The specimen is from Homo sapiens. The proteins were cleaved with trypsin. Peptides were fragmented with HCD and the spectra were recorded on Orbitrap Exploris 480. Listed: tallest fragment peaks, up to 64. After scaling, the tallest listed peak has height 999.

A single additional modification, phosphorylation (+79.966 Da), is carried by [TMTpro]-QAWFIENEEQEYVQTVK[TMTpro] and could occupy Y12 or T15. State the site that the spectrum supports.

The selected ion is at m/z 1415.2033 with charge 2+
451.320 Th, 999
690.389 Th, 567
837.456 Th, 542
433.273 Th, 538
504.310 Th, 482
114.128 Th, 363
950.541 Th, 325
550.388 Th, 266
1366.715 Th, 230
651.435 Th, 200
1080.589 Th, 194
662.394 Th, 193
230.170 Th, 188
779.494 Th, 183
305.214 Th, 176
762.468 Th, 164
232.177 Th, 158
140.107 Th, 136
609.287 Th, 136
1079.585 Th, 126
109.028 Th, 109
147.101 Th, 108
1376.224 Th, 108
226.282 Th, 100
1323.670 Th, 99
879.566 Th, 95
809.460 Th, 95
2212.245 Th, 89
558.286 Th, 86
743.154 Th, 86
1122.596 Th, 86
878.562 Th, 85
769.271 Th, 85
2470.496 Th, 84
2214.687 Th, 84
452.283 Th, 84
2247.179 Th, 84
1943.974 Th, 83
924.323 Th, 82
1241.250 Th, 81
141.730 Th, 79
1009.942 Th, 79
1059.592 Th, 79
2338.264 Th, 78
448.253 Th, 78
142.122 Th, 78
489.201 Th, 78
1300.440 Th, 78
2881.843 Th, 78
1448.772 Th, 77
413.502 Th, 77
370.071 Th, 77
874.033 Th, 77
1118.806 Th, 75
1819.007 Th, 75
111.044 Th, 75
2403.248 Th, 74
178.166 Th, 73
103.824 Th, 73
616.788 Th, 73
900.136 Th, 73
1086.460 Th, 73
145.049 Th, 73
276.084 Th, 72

The signal assigned to y3 at 651.435, y4 at 779.494 and y5 at 878.562 is compatible with Y12 and not with T15. Answer: Y12 ([TMTpro]-QAWFIENEEQEY[Phospho]VQTVK[TMTpro]).

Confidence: 99%
Ions assigned: {"cleaved tag": 305.214, "b1": 433.273, "y1": 451.320, "b2": 504.310, "y2": 550.388, "y3": 651.435, "a3": 662.394, "b3": 690.389, "y4-NH3": 762.468, "y4": 779.494, "a4": 809.460, "b4": 837.456, "y5": 878.562, "y5 isotope": 879.566, "b5": 950.541, "b6": 1079.585}